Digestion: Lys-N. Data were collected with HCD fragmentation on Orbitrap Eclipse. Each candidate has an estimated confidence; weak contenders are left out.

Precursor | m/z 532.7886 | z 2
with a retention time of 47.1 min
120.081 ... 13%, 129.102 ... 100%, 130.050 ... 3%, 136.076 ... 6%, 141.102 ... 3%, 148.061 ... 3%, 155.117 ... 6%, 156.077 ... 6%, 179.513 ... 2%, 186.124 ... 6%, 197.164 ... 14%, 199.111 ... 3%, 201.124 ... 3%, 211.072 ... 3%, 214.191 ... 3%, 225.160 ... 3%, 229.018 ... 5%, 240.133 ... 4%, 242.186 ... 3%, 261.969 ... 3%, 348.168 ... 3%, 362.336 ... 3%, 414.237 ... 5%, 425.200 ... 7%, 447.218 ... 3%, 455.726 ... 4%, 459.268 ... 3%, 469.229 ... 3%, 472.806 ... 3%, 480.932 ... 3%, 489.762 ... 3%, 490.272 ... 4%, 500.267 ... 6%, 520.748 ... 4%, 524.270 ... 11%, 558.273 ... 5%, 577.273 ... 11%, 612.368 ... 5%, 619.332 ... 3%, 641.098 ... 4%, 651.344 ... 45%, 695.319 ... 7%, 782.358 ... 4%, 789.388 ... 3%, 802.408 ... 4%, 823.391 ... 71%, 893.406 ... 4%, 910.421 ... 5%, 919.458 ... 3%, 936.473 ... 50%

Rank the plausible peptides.
KIGDFRSLE
ID confidence: 95%
Runners-up: none found

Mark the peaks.
Imm-F = 120.081, y1-H2O = 130.050, y1 = 148.061, b4-NH3^2 = 199.111, SL internal = 201.124, a2 = 214.191, b2-NH3 = 225.160, b2 = 242.186, b4 = 414.237, b8^2 = 459.268, p-NH3^2 = 524.270, y5 = 651.344, y7 = 823.391, y8-NH3 = 919.458, y8 = 936.473

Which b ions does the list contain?
b2, b4 and b8.